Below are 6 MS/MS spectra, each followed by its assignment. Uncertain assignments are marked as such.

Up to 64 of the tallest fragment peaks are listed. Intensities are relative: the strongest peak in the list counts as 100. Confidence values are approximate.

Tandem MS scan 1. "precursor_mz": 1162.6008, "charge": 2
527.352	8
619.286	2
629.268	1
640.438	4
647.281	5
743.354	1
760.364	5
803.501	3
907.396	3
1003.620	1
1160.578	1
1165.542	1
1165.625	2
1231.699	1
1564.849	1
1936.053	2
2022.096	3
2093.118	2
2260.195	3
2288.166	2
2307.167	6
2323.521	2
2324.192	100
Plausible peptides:
  AC[Carbamidomethyl]ASTGVIM[Oxidation]SVNNSLYLGPILK | probable
Neutral mass: 2323.187 Da
Assigned peaks: 527.352 (y_5), 619.286 (a_7), 629.268 (b_7-H2O), 640.438 (y_6), 647.281 (b_7), 760.364 (b_8), 803.501 (y_7), 907.396 (b_9), 1003.620 (y_9), 1231.699 (y_11), 1564.849 (y_14), 2022.096 (y_19), 2093.118 (y_20), 2324.192 (p)

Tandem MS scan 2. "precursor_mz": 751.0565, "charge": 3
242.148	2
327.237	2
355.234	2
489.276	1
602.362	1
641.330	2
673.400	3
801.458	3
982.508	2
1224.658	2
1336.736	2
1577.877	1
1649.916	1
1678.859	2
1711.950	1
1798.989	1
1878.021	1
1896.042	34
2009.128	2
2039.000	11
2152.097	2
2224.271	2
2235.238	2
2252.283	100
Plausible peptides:
  VLSC[Carbamidomethyl]ISSIHSLWQVPYFSK | possible
Neutral mass: 2250.148 Da
Assigned peaks: 641.330 (y_5), 1678.859 (y_14), 2039.000 (y_17), 2152.097 (y_18)

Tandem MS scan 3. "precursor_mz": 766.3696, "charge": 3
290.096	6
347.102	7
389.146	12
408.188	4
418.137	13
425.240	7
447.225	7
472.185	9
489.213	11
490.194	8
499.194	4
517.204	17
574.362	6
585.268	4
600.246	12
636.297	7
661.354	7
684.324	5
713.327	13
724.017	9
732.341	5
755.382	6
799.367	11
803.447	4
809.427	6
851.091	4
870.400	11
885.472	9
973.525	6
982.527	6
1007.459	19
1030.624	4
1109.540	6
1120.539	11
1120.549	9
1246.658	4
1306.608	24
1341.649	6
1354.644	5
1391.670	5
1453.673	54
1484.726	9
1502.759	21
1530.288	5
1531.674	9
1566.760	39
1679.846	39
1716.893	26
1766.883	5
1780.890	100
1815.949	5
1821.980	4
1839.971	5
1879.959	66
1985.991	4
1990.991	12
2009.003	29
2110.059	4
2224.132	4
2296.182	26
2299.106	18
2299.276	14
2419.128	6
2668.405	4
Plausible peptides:
  AGC[Carbamidomethyl]EVTILFADLHAYLDNM[Oxidation]K | confident
Neutral mass: 2296.087 Da
Assigned peaks: 347.102 (internal-GC[Carbamidomethyl]E), 389.146 (internal-C[Carbamidomethyl]EV), 408.188 (y_3), 418.137 (b_4), 447.225 (internal-LFAD), 489.213 (a_5), 490.194 (internal-C[Carbamidomethyl]EVT), 499.194 (b_5-H2O), 517.204 (b_5), 600.246 (b_6-H2O), 636.297 (y_5), 713.327 (b_7-H2O), 799.367 (y_6), 870.400 (y_7), 1007.459 (y_8), 1120.549 (y_9), 1306.608 (y_11), 1453.673 (y_12), 1502.759 (y_13-CH4SO), 1566.760 (y_13), 1679.846 (y_14), 1716.893 (y_15-CH4SO), 1780.890 (y_15), 1815.949 (y_16-CH4SO), 1879.959 (y_16), 1990.991 (y_17-H2O), 2009.003 (y_17)

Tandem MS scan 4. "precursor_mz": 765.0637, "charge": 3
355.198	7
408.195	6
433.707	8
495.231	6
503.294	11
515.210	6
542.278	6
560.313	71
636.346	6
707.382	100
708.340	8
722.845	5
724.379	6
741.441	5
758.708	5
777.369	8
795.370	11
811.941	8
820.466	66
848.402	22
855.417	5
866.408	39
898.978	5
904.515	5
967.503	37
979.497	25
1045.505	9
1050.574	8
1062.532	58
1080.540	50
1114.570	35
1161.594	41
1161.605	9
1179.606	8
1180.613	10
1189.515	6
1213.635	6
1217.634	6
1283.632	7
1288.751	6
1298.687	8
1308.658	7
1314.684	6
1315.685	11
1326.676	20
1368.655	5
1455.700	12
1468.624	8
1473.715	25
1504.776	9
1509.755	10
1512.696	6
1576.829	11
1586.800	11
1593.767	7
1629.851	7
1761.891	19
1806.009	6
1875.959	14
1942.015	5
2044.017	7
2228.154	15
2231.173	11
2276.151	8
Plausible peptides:
  NGHTGQLSAITVFM[Oxidation]LFGGSLAR | confident
Neutral mass: 2292.169 Da
Assigned peaks: 408.195 (internal-FM[Oxidation]L), 433.707 (b_9 2+), 503.294 (y_5), 560.313 (y_6), 707.382 (y_7), 708.340 (b_7), 777.369 (b_8-H2O), 795.370 (b_8), 820.466 (y_8), 848.402 (b_9-H2O), 866.408 (b_9), 967.503 (y_9), 979.497 (b_10), 1050.574 (y_10-CH4SO), 1062.532 (b_11-H2O), 1080.540 (b_11), 1114.570 (y_10), 1161.605 (b_12-H2O), 1179.606 (b_12), 1180.613 (b_12 M+1), 1213.635 (y_11), 1298.687 (a_13), 1308.658 (b_13-H2O), 1314.684 (y_12), 1326.676 (b_13), 1455.700 (b_14-H2O), 1473.715 (b_14), 1586.800 (b_15)

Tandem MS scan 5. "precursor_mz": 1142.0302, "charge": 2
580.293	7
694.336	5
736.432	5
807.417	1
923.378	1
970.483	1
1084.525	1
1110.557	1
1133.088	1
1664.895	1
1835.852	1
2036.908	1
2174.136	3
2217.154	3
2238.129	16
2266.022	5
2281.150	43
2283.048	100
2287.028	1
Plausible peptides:
  VFSDVMEDLYNYINPHNGR | probable
Neutral mass: 2282.046 Da
Assigned peaks: 580.293 (y_5), 694.336 (y_6), 807.417 (y_7), 923.378 (b_8), 970.483 (y_8), 1084.525 (y_9), 2036.908 (y_17), 2283.048 (p)

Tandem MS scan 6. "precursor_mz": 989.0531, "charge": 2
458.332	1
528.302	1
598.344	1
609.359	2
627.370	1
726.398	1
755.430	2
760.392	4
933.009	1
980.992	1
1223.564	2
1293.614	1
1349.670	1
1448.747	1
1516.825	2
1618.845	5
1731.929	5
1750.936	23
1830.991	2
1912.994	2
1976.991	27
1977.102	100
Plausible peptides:
  ILPHHQNTGGFFVAVLVK | confident
Neutral mass: 1976.092 Da
Assigned peaks: 458.332 (y_4), 598.344 (b_5), 726.398 (b_6), 760.392 (b_14 2+), 1349.670 (b_12), 1448.747 (b_13), 1516.825 (y_14), 1618.845 (b_15), 1731.929 (b_16), 1750.936 (y_16), 1830.991 (b_17), 1977.102 (p)

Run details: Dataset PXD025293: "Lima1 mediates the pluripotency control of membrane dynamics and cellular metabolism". Sampled organism(s): Mus musculus. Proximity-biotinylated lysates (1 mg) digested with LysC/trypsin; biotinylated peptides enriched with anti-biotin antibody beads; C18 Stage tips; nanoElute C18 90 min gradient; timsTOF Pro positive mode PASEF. The digesting enzyme was trypsin. The peptides were measured on timsTOF Pro. Fragment peaks have been charge-reduced to 1+ wherever their charge could be determined.